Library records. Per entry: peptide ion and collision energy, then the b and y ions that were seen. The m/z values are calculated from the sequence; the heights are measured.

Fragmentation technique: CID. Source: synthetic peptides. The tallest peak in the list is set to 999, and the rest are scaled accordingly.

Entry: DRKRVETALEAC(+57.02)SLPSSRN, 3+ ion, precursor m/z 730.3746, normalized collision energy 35
232.12	8 y4²⁺
272.14	58 b2
289.16	9 y2
328.20	22 b5²⁺
337.19	61 y6²⁺
376.19	25 y3
392.72	162 b6²⁺
400.23	64 b3
443.25	35 b7²⁺
463.23	178 y4
478.77	88 b8²⁺
496.23	103 y9²⁺
535.31	237 b9²⁺
556.33	117 b4
560.28	692 y5
599.83	715 b10²⁺
635.35	197 b11²⁺
655.40	743 b5
673.36	782 y6
703.34	999 y13²⁺
715.36	563 b12²⁺
760.39	373 y7
767.86	125 y14²⁺
784.44	163 b6
815.42	661 b14²⁺
817.40	94 y15²⁺
863.95	41 b15²⁺
885.49	43 b7
895.45	70 y16²⁺
920.43	257 y8
950.98	129 b17²⁺
956.53	108 b8
959.49	319 y17²⁺
991.46	373 y9
1037.54	83 y18²⁺
1069.61	139 b9
1120.51	54 y10
1198.65	140 b10
1233.59	21 y11
1269.69	10 b11
1304.63	23 y12
1405.67	50 y13
1633.79	11 y15

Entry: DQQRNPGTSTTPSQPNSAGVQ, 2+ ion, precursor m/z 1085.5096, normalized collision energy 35
303.17	1 y3
372.15	3 b3
374.20	6 y4
461.24	13 y5
528.25	62 b4
543.25	1 b10²⁺
575.28	5 y6
642.30	281 b5
642.30	281 b12²⁺
672.33	431 y7
739.35	19 b6
749.85	3 b14²⁺
796.37	41 b7
798.37	8 b15²⁺
800.39	44 y8
855.40	6 b16²⁺
887.42	15 y9
897.42	159 b8
898.91	95 b17²⁺
899.94	39 y18²⁺
962.94	60 b19²⁺
963.97	79 y19²⁺
984.45	992 b9
984.47	992 y10
1012.48	392 b20²⁺
1028.00	20 y20²⁺
1085.50	1 b10
1085.52	1 y11
1186.54	999 b11
1186.57	999 y12
1273.60	100 y13
1283.60	8 b12
1370.63	71 b13
1374.65	22 y14
1431.67	11 y15
1498.69	531 b14
1528.72	220 y16
1595.74	5 b15
1642.77	24 y17
1709.78	29 b16
1796.82	13 b17
1798.87	14 y18
1867.85	10 b18
1924.87	2 b19
1926.93	1 y19

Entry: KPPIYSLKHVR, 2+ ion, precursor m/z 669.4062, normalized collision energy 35
226.15	38 b2
274.19	12 y2
300.18	1 b5²⁺
323.21	3 b3
370.23	6 y6²⁺
400.24	7 b7²⁺
411.25	63 y3
436.29	15 b4
464.29	3 b8²⁺
508.31	22 y8²⁺
539.34	46 y4
556.83	248 y9²⁺
582.35	15 b10²⁺
599.36	26 b5
605.36	999 y10²⁺
652.43	154 y5
686.39	8 b6
739.46	62 y6
799.47	39 b7
902.52	88 y7
927.57	41 b8
1015.60	55 y8
1064.63	7 b9
1112.66	282 y9
1163.69	29 b10
1209.71	29 y10